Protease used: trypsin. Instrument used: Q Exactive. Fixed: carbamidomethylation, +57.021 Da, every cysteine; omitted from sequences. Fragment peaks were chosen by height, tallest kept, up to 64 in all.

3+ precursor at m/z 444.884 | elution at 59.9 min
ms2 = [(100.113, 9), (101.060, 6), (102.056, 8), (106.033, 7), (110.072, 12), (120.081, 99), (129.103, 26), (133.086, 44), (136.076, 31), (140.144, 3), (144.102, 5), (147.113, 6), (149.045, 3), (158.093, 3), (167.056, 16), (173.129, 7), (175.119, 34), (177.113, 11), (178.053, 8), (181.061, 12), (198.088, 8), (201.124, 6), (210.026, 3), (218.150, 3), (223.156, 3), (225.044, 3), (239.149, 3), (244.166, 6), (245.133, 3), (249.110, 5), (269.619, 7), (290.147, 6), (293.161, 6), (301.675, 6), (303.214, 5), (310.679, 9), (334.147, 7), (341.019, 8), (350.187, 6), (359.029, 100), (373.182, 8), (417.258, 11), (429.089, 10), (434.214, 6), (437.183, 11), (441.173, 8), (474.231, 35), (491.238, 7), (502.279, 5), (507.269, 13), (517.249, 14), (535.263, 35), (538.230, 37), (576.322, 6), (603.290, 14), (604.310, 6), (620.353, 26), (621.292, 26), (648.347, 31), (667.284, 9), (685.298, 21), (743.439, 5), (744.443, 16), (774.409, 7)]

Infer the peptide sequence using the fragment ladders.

For precursor m/z 444.884 and charge 3+: neutral mass 1331.630 Da.

y series read C-terminus first; origin at water plus a proton (19.018):
y1 175.119: +156.101 = R
y2 290.147: +115.028 = D
y3 437.183: +147.036 = M(+15.99)
y4 538.230: +101.047 = T
y5 685.298: +147.068 = F
Last y -> MH+ (whole peptide): 647.34 = a stretch that the mass alone does not identify

b-ion ladder, read starting at the N-terminus, from a single proton (1.007):
b? 434.214: +433.207 = a stretch that the mass alone does not identify
b? 535.263: +101.049 = T
b? 648.347: +113.084 = L/I

Partial sequence: (433.207 Da)TLFTM[Oxidation]DR. L stands for leucine or isoleucine, which have the same mass.

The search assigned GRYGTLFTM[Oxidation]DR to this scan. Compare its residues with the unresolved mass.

Gap 433.207 -> GRYG (433.207)
Total: 1331.629 Da calculated, 1331.630 Da from the precursor.

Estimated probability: 99%
Ions assigned: 120.081: F immonium | 538.230: y4 | 535.263: b5 | 474.231: y4-CH4SO | 175.119: y1 | 136.076: Y immonium | 648.347: b6 | 620.353: a6 | 685.298: y5 | 517.249: b5-H2O | 507.269: a5 | 437.183: y3 | 667.284: y5-H2O | 373.182: y3-CH4SO | 269.619: y4++ | 334.147: y5-H2O++ | 290.147: y2 | 434.214: b4 | 158.093: y1-NH3